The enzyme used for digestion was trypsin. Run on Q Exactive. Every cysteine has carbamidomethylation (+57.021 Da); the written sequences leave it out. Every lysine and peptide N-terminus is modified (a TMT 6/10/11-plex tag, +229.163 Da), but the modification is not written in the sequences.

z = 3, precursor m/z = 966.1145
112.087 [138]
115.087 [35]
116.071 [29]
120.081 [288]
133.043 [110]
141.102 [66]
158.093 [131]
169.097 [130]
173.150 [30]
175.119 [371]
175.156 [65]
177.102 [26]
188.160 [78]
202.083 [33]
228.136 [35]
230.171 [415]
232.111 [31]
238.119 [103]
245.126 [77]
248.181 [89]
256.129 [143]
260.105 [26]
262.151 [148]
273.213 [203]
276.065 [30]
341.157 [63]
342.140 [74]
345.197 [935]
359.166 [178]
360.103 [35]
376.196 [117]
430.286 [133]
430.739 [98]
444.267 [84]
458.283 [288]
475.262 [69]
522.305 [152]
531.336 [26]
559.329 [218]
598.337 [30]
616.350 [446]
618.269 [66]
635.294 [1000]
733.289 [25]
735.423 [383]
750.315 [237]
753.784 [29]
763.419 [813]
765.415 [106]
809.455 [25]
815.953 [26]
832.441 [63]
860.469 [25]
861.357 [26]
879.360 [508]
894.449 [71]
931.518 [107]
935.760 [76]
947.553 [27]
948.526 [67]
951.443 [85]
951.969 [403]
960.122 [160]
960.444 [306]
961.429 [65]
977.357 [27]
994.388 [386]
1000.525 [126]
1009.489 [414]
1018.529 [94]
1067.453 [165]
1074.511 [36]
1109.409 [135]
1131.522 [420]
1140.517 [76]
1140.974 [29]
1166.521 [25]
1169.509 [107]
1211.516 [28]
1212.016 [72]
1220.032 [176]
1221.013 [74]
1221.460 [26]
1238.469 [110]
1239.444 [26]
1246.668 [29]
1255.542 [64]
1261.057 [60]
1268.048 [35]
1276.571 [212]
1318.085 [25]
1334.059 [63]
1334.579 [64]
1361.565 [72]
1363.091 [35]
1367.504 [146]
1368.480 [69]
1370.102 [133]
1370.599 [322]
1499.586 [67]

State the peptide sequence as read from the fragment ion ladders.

Taking the precursor at m/z 966.1145 with its charge of 3+, we get a neutral mass of 2895.322 Da.

y series, reading in from the C-terminus, initial value water plus a proton (19.018):
y1 175.119: +156.101 = R
y2 262.151: +87.032 = S
y3 376.196: +114.045 = N
y4 475.262: +99.066 = V
y5 635.294: +160.032 = C(+57.02)
y6 750.315: +115.021 = D
y7 879.360: +129.045 = E
y8 994.388: +115.028 = D
y9 1109.409: +115.021 = D
y10 1238.469: +129.060 = E
y11 1367.504: +129.035 = E
The last y ion falls 1528.82 short of MH+, which corresponds to unidentified residues

b series, N-terminal residue first, counted from a proton (1.007):
b1 345.197: +344.190 = D with the terminal +229.16
b2 458.283: +113.086 = L/I
b3 559.329: +101.046 = T
b4 616.350: +57.021 = G
b5 763.419: +147.069 = F
b6 860.469: +97.050 = P
b7 931.518: +71.049 = A

Joining the ladders at b 931.518 and y 1367.504: 598.31 = unidentified residues

Combined: DLTGFPA[598.31 Da]EEDDEDCVNSR. These steps give only the mass of each gap. Read L as L or I.

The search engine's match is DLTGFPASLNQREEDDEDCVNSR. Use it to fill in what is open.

598.31 Da is SLNQR, whose residues add up to 598.319.
Its calculated mass is 2895.314 Da, and the precursor gives 2895.322.

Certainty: very strong
Identified fragments:
Imm-R-NH3 112.087
Imm-F 120.081
Imm-C(cam) 133.043
int(PA-CO) 141.102
y1-NH3 158.093
int(PA) 169.097
y1 175.119
int(NS) 202.083
int(LN) 228.136
cleaved tag 230.171
int(CV-CO) 232.111
int(PAS-H2O) 238.119
y2-NH3 245.126
int(PAS) 256.129
int(CV) 260.105
y2 262.151
int(DC) 276.065
b1 345.197
y3-NH3 359.166
int(EDD) 360.103
y3 376.196
a2 430.286
b2 458.283
y4 475.262
a3 531.336
b3 559.329
b4-H2O 598.337
b4 616.350
y5-NH3 618.269
y5 635.294
y6-NH3 733.289
a5 735.423
y6 750.315
y12-NH3²⁺ 753.784
b5 763.419
b12²⁺ 765.415
b6 860.469
y7-H2O 861.357
y7 879.360
b14²⁺ 894.449
b7 931.518
b15²⁺ 951.969
p-H2O³⁺ 960.122
p-NH3³⁺ 960.444
y8-NH3 977.357
y8 994.388
b8-H2O 1000.525
b16²⁺ 1009.489
b8 1018.529
y18²⁺ 1067.453
y9 1109.409
b18²⁺ 1131.522
y19²⁺ 1140.974
y20²⁺ 1169.509
b19²⁺ 1211.516
b19²⁺+i 1212.016
y21²⁺ 1220.032
y10 1238.469
b20²⁺ 1261.057
y22-NH3²⁺ 1268.048
y22²⁺ 1276.571
b21²⁺ 1318.085
y11 1367.504